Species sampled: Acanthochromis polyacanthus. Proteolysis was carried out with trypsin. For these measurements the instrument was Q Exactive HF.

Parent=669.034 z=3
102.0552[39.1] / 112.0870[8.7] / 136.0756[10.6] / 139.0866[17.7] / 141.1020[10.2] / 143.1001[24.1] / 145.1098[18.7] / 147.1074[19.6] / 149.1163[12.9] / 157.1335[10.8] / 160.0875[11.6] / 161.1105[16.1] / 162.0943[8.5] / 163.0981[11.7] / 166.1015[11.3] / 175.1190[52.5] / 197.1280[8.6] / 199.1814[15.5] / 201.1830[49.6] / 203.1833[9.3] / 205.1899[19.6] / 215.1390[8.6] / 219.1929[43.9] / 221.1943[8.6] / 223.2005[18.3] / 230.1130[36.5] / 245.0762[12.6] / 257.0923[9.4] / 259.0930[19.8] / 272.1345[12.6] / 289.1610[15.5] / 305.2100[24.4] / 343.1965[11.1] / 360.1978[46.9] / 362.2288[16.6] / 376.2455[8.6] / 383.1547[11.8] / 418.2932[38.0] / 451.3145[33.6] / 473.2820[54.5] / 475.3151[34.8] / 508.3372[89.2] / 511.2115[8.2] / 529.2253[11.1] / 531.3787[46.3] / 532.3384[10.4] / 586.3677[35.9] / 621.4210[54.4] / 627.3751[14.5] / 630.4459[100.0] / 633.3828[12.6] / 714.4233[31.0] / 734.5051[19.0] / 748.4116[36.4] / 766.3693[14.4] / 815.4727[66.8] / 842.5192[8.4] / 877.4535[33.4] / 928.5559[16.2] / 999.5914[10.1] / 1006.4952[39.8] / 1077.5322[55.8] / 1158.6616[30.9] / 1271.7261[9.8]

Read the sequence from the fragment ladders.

Precursor record: m/z 669.034 | charge 3+ | neutral mass 2004.080 Da.

The y ladder begins at 19.018 (water plus a proton) and is read from the C-terminus:
y1 175.1190: +156.1012 = R
y2 289.1610: +114.0420 = N
y3 360.1978: +71.0368 = A
y4 473.2820: +113.0842 = L/I
y5 586.3677: +113.0857 = L/I
y6 714.4233: +128.0556 = Q
y7 815.4727: +101.0494 = T
y8 928.5559: +113.0832 = L/I
y9 999.5914: +71.0355 = A
Subtracting the last y ion from MH+: 1005.50 = unidentified residues

b ladder (N-terminus first), start = proton (1.007):
b1 362.2288: +361.2215 = G with the terminal +304.21
b2 475.3151: +113.0863 = L/I
b3 532.3384: +57.0233 = G
b4 633.3828: +101.0444 = T
b5 748.4116: +115.0288 = D
b6 877.4535: +129.0419 = E
b7 1006.4952: +129.0417 = E
b8 1077.5322: +71.0370 = A

The matching sequence is (+304.21)-GLGTDEEAITQILANR, which has a calculated mass of 2004.079 Da. The mass differences alone cannot distinguish L from I.

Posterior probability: 0.99
Fragment annotation: 175.1190 (y1), 289.1610 (y2), 360.1978 (y3), 473.2820 (y4), 586.3677 (y5), 714.4233 (y6), 815.4727 (y7), 928.5559 (y8), 999.5914 (y9), 362.2288 (b1), 475.3151 (b2), 532.3384 (b3), 633.3828 (b4), 748.4116 (b5), 877.4535 (b6), 1006.4952 (b7), 1077.5322 (b8), 272.1345 (y2-NH3), 343.1965 (internal ITQ), 102.0552 (E immonium), 112.0870 (R-NH3 immonium), 305.2100 (tag ion)